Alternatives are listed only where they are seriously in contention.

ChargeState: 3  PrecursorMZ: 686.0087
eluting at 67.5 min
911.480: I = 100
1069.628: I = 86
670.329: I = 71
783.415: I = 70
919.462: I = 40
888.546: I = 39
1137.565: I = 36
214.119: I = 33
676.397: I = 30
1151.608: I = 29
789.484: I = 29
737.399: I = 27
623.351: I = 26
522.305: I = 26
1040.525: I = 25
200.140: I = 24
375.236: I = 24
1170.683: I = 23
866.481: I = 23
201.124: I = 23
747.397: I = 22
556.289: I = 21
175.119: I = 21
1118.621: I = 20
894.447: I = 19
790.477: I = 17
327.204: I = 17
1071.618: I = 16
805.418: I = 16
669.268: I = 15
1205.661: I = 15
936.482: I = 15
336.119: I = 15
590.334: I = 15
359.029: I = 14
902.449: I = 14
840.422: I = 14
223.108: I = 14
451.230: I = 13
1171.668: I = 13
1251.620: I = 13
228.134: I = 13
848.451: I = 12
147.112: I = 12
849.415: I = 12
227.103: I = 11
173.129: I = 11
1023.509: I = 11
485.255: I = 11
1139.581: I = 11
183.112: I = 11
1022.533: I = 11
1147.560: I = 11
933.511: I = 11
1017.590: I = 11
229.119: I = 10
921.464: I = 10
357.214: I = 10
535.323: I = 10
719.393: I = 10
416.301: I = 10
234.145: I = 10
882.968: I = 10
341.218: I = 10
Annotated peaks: y1 +R (175.119), y3 +FY (485.255), y4 +A (556.289), y5 +N (670.329), y6 +L (783.415), y7 +Q (911.480), y8 +E (1040.525), y9 +P (1137.565), y10 +N (1251.620), b3 +GDY (336.119), b7 (805.418), b8 +N (919.462), y7-NH3 (894.447), y8-NH3 (1023.509), b8-H2O++ (451.230), int LDK (357.214)
ID: GDYLDKLNPEQLNAFYR
Posterior probability: 99%
Mods: none; Molecular formula: C93H138N24O29; Calculated monoisotopic mass: 2055.0062 Da; Bond coverage: 10 of 16; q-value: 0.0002; From protein: MoaB/Mog domain-containing protein (CAALFM_C603820CA, Q5A8J1); Organism: Candida albicans

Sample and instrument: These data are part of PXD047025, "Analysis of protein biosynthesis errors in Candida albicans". Source species: Candida albicans. Proteins were proteolysed with trypsin. The measurements were made on Q Exactive.